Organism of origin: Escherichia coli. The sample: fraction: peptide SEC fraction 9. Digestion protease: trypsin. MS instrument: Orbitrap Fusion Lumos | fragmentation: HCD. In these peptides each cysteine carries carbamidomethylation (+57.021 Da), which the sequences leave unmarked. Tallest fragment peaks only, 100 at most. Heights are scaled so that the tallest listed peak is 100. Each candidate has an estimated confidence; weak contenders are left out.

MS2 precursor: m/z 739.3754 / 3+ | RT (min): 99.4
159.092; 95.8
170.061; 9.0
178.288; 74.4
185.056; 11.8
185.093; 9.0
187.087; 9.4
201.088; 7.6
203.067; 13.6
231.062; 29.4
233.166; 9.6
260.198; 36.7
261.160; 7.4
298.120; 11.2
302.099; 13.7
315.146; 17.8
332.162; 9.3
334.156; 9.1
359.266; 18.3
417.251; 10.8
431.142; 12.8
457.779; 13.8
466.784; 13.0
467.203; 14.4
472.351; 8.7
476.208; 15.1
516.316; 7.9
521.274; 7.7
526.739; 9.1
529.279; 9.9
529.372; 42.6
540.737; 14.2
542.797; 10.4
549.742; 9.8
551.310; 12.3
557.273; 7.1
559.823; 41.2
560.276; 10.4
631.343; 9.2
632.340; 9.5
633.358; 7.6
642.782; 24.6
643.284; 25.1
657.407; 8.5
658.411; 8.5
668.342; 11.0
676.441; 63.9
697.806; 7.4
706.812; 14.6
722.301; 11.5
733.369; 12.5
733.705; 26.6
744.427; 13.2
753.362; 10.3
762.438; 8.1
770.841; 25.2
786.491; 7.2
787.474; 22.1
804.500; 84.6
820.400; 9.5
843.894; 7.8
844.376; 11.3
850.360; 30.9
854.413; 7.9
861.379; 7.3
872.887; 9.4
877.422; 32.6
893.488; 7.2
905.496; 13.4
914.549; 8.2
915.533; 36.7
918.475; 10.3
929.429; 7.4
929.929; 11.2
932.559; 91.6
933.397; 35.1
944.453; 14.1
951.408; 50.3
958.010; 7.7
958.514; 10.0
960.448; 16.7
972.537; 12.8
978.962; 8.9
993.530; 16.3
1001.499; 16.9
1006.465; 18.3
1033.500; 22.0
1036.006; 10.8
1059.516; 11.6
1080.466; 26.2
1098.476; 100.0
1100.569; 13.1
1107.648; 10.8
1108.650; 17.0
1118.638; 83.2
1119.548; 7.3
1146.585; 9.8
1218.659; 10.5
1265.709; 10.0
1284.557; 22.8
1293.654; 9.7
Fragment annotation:
159.09 → imm. W
201.09 → AE internal
203.07 → a2+
231.06 → b2+
260.20 → y2+
302.10 → b3+
315.15 → WQ internal
334.16 → FW internal
359.27 → y3+
417.25 → FGLV internal
431.14 → b4+
466.78 → y8++
467.20 → b8-H2O++
472.35 → y4+
476.21 → b8++
521.27 → KYQT internal
529.37 → y5+
540.74 → b9-H2O++
549.74 → b9++
551.31 → y9-NH3++
559.82 → y9++
633.36 → y10++
642.78 → b10++
643.28 → b10++ isotope
676.44 → y6+
697.81 → b11-H2O++
706.81 → b11++
722.30 → b6+
733.37 → precursor-H2O+++
733.71 → precursor-NH3+++
770.84 → b12++
787.47 → y7-NH3+
804.50 → y7+
844.38 → b13++
850.36 → b7+
872.89 → b14++
893.49 → y14++
915.53 → y8-NH3+
929.43 → b15++
929.93 → b15++ isotope
932.56 → y8+
933.40 → b8-H2O+
951.41 → b8+
958.01 → y15++
958.51 → y15++ isotope
978.96 → b16++
993.53 → y16++
1080.47 → b9-H2O+
1098.48 → b9+
1118.64 → y9+
1265.71 → y10+
1284.56 → b10+
Best hit: DDAEKYQTFWQQFGLVLK
Estimated confidence: 0.99
PTMs: none; Molecular formula: C104H150N24O30; Calculated mass: 2215.0950 Da; Precursor mass error: +4.2 ppm; Bond coverage: 14 of 17; From protein: Chaperone protein HtpG (htpG, P0A6Z5); Protein positions: 366-383; Residues the ladder does not order: K5-Y6, L17-K18
Probable second peptide in the scan: M[+15.9949]VEREEAVVWDILDEVIR/3 at m/z 739.72, with y4+ 516.32, y5+ 631.34, y6+ 744.43, b7+ 861.38, b8+ 960.45, y8+ 972.54, b9+ 1059.52